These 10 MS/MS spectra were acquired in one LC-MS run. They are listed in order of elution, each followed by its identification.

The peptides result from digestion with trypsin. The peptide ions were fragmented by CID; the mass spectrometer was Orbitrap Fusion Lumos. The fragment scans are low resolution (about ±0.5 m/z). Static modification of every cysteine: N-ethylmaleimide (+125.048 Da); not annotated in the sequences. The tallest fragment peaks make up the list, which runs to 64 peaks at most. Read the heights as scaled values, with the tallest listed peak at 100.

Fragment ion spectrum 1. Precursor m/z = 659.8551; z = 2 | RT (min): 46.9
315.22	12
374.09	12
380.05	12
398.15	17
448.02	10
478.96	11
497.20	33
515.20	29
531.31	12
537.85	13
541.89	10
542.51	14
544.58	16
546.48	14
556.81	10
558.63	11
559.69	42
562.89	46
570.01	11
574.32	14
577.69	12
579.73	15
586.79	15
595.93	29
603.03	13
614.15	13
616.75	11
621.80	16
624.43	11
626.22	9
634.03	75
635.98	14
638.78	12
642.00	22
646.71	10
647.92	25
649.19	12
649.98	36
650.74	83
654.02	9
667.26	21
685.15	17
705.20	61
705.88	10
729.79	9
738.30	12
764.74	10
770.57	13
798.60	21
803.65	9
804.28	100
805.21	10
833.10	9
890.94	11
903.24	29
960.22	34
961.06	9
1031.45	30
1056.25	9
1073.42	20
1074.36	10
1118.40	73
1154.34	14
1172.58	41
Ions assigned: 448.02 y4; 562.89 y5; 634.03 y6; 705.20 y7; 804.28 y8; 903.24 y9; 960.22 y10; 1031.45 y11; 1118.40 y12; 559.69 y12(2+); 515.20 b6; 614.15 b7; 685.15 b8; 1073.42 b12; 1172.58 b13; 398.15 b5-18; 497.20 b6-18; 667.26 b8-18; 738.30 b9-18; 1154.34 b13-18; 650.74 parent-18(2+); 805.21 y8 13C; 961.06 y10 13C; 1074.36 b12 13C
Interpretation: TVSAGVVAADAMVK - near certain, 99%

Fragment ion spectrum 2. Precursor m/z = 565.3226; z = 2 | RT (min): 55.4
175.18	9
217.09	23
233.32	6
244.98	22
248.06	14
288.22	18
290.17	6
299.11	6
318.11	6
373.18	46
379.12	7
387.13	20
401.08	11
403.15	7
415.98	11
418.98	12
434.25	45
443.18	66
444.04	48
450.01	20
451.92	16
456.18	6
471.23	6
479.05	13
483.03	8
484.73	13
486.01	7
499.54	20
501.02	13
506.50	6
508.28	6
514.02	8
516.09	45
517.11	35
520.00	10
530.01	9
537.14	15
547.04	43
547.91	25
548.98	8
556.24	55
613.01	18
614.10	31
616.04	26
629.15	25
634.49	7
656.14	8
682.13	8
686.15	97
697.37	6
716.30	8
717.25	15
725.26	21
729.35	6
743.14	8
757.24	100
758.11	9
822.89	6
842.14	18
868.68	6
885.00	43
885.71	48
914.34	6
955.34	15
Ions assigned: 175.18 y1; 288.22 y2; 387.13 y3; 516.09 y4; 629.15 y5; 686.15 y6; 757.24 y7; 379.12 y7(2+); 443.18 y8(2+); 499.54 y9(2+); 244.98 b2; 373.18 b3; 501.02 b5; 614.10 b6; 743.14 b7; 842.14 b8; 955.34 b9; 483.03 b5-18; 725.26 b7-18; 217.09 a2; 415.98 a4; 556.24 parent-18(2+); 758.11 y7 13C
Interpretation: MLQAGIEVIR - near certain, 99%

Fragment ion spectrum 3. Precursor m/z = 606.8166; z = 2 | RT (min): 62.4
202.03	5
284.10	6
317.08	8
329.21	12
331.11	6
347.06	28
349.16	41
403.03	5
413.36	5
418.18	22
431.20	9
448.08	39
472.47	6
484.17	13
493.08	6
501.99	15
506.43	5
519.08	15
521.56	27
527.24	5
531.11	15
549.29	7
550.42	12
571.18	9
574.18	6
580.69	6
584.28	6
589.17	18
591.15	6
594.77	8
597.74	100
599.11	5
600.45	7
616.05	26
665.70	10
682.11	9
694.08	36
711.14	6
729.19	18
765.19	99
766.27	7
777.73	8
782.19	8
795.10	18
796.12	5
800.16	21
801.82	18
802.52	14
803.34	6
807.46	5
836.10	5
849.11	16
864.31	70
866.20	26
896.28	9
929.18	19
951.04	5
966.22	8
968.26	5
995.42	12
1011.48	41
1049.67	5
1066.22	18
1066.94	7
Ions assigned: 347.06 y3; 418.18 y4; 531.11 y5; 694.08 y6; 765.19 y7; 864.31 y8; 1011.48 y9; 202.03 b2; 349.16 b3; 448.08 b4; 519.08 b5; 682.11 b6; 795.10 b7; 866.20 b8; 995.42 b9; 1066.22 b10; 331.11 b3-18; 431.20 b4-17; 501.99 b5-17; 849.11 b8-17; 597.74 parent-18(2+); 766.27 y7 13C; 796.12 b7 13C
Interpretation: NSFVAYLAEAK - near certain, 99%

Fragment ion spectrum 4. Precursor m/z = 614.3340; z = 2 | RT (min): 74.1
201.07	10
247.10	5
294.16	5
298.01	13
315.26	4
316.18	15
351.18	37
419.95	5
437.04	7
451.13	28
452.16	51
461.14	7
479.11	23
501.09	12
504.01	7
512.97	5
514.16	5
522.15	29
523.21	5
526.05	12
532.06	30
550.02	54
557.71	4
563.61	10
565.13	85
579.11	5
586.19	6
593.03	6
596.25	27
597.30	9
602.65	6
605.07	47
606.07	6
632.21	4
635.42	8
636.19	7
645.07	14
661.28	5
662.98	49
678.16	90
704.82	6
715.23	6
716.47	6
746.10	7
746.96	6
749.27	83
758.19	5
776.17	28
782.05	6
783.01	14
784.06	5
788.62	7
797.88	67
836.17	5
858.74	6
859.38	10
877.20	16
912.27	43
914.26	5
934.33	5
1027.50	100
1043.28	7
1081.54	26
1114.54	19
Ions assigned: 294.16 y2; 351.18 y3; 452.16 y4; 565.13 y5; 678.16 y6; 749.27 y7; 912.27 y8; 1027.50 y9; 1114.54 y10; 557.71 y10(2+); 201.07 b2; 316.18 b3; 479.11 b4; 550.02 b5; 662.98 b6; 776.17 b7; 877.20 b8; 934.33 b9; 1081.54 b10; 661.28 y6-17; 298.01 b3-18; 461.14 b4-18; 532.06 b5-18; 645.07 b6-18; 758.19 b7-18; 859.38 b8-18; 451.13 a4; 522.15 a5; 605.07 parent-18(2+)
Interpretation: LSDYAIITGFK - near certain, 99%

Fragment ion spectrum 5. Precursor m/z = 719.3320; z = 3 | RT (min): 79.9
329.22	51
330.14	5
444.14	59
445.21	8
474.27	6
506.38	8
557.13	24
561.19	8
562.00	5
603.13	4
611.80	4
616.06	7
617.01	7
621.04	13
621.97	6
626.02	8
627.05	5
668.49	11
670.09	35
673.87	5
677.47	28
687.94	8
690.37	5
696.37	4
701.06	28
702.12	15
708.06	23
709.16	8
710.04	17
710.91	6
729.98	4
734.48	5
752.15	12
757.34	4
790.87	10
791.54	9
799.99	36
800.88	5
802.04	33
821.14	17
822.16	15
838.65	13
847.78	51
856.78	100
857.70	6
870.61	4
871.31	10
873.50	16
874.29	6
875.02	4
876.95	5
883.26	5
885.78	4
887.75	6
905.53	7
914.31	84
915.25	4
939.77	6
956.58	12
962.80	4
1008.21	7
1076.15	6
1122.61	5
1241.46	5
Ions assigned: 329.22 y3; 444.14 y4; 557.13 y5; 802.04 y7; 752.15 b6; 1241.46 b11; 677.47 b12(2+); 799.99 b14(2+); 856.78 b15(2+); 914.31 b16(2+); 962.80 b17(2+); 847.78 b15-18(2+); 621.04 b11(2+) or b5-18; 791.54 b14-18(2+) or b14-17(2+); 445.21 y4 13C
Interpretation: HNNWSITTDDGINMLDPGR - very likely, 90%

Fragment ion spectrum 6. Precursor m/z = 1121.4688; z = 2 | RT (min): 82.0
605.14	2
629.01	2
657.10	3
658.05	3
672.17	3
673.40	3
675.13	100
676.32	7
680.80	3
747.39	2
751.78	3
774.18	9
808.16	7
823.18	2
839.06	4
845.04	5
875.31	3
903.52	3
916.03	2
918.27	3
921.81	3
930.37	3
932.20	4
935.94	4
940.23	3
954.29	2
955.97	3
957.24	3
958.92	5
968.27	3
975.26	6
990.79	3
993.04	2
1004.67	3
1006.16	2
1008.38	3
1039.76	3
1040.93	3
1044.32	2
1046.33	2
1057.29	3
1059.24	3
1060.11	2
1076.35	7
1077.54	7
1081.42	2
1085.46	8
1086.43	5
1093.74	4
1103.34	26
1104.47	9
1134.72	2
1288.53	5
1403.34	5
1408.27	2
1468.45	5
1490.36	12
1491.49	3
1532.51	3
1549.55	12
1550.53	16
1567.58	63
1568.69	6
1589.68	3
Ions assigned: 675.13 y6; 774.18 y7; 932.20 y9; 1403.34 y12; 1490.36 y13; 839.06 b6; 954.29 b7; 1468.45 b11; 1567.58 b12; 657.10 y6-18; 658.05 y6-17; 1549.55 b12-18; 1550.53 b12-17; 676.32 y6 13C; 1491.49 y13 13C; 1568.69 b12 13C
Interpretation: FCYNVSDCQSAVPGTMNR - near certain, 99%

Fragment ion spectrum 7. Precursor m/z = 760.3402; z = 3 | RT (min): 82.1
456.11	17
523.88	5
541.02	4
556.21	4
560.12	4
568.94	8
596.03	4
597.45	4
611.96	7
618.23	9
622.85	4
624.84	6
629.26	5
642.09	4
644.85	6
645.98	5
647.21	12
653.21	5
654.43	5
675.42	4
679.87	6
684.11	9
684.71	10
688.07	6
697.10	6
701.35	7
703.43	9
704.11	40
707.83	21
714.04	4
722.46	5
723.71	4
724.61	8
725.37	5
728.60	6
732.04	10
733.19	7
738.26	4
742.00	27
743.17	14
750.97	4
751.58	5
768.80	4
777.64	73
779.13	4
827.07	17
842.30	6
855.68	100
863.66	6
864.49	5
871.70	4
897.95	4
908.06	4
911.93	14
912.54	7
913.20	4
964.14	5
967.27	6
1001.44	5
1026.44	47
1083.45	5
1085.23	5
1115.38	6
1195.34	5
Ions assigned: 842.30 y8; 618.23 y11(2+); 704.11 y13(2+); 777.64 y14(2+); 827.07 y15(2+); 855.68 y16(2+); 1026.44 y18(2+); 684.71 y18(3+); 1083.45 y19(2+); 456.11 b3
Interpretation: LNCLGVFGDDYDTHDGTGVR - near certain, 99%

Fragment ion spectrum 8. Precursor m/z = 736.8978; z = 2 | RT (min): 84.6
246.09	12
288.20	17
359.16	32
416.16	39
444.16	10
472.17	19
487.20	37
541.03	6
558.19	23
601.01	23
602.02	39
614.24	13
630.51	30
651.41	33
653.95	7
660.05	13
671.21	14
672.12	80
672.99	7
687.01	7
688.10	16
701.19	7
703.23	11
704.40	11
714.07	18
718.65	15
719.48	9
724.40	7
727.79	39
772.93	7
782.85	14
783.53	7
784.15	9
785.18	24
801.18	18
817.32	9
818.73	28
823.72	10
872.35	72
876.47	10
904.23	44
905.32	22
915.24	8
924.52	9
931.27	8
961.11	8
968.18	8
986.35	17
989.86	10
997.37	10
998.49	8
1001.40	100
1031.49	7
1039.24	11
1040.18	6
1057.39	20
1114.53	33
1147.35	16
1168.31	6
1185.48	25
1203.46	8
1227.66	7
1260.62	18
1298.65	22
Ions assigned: 288.20 y2; 416.16 y3; 487.20 y4; 558.19 y5; 672.12 y6; 872.35 y8; 1001.40 y9; 1114.53 y10; 1227.66 y11; 614.24 y11(2+); 246.09 b2; 359.16 b3; 472.17 b4; 688.10 b6; 801.18 b7; 915.24 b8; 986.35 b9; 1057.39 b10; 1185.48 b11; 1298.65 b12; 541.03 y5-17; 1168.31 b11-17; 444.16 a4; 671.21 b6-17 or y12(2+); 727.79 parent-18(2+); 672.99 y6 13C
Interpretation: MNLIESINAAQLR - near certain, 99%

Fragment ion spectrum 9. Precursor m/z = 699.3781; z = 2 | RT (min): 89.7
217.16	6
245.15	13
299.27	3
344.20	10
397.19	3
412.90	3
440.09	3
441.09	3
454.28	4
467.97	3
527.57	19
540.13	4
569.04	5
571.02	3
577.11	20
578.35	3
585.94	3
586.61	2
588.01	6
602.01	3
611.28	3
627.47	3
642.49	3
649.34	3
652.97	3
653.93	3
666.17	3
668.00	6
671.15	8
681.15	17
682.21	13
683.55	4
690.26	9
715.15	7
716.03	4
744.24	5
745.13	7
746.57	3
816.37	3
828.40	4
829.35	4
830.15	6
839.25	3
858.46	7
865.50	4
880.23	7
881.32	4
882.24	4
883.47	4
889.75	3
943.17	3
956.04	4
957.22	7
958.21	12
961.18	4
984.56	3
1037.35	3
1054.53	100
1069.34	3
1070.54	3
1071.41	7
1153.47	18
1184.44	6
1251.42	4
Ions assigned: 467.97 y4; 569.04 y5; 957.22 y8; 1054.53 y9; 527.57 y9(2+); 1153.47 y10; 577.11 y10(2+); 245.15 b2; 344.20 b3; 1251.42 b11; 1037.35 y9-17; 1070.54 b10-18; 1071.41 b10-17; 690.26 parent-18(2+)
Interpretation: IMVPFQLTGTYK - near certain, 99%

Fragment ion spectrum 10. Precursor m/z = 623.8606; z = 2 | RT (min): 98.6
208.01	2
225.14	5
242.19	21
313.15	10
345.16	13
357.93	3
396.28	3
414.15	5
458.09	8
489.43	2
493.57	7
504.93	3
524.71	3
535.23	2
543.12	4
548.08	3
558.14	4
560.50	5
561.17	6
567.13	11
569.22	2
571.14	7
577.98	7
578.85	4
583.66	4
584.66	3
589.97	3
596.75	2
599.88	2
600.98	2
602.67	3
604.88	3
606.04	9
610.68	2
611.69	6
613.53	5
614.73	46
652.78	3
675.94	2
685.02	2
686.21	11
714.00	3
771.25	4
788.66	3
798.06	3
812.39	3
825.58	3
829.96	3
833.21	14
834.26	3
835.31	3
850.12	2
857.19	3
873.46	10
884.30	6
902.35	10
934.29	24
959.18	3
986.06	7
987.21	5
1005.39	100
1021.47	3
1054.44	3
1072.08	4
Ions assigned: 345.16 y3; 458.09 y4; 571.14 y5; 686.21 y6; 833.21 y7; 934.29 y8; 1005.39 y9; 567.13 y10(2+); 242.19 b2; 313.15 b3; 414.15 b4; 561.17 b5; 902.35 b8; 543.12 b5-18; 771.25 b7-18; 884.30 b8-18; 1054.44 b10-18; 614.73 parent-18(2+); 834.26 y7 13C
Interpretation: LQATFDLLGIR - near certain, 99%